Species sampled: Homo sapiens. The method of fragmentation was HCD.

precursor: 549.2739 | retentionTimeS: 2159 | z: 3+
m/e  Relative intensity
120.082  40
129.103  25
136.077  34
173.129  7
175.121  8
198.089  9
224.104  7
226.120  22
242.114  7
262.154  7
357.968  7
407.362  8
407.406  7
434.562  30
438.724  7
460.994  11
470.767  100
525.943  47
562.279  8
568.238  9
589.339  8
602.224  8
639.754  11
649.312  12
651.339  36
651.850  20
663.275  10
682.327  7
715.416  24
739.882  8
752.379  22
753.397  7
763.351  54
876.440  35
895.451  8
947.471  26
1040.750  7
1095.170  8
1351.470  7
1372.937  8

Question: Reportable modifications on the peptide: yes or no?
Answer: No, there is none to report.

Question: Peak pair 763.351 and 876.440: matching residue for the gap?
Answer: Gap: 113.089 | Match: leucine or isoleucine (L/I) | Residue mass: 113.084

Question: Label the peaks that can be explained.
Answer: y1+ = 175.12, y2+ = 262.15, y4+ = 562.28, y5+ = 649.31, y6+ = 763.35, y7+ = 876.44, y7++ = 438.72, y8+ = 947.47, y12++ = 651.34, y12+++ = 434.56, b2-H2O+ = 198.09, b6-H2O+ = 568.24, internal PGS-H2O = 224.10, internal PGS = 242.11, Imm-Y = 136.08

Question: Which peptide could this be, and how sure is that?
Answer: QSEPGSIALNSYHSR
Conf.: near certain, 99%